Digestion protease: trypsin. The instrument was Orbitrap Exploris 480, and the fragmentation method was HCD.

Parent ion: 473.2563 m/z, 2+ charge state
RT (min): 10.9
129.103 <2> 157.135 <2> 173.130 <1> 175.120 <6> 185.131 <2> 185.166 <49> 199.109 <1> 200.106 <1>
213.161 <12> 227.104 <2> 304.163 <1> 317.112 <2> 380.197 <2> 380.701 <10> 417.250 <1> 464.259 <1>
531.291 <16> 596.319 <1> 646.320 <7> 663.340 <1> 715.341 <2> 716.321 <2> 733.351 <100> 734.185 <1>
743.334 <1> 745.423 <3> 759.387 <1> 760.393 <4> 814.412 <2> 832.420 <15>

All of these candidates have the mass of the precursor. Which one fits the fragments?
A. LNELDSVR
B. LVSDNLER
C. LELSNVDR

Answer: B

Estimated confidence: very strong, 99%
Peaks accounted for:
  175.120 y1
  185.166 a2
  213.161 b2
  304.163 y2
  317.112 int. SDN
  417.250 y3
  531.291 y4
  646.320 y5
  715.341 y6-H2O
  716.321 y6-NH3
  733.351 y6
  814.412 y7-H2O
  832.420 y7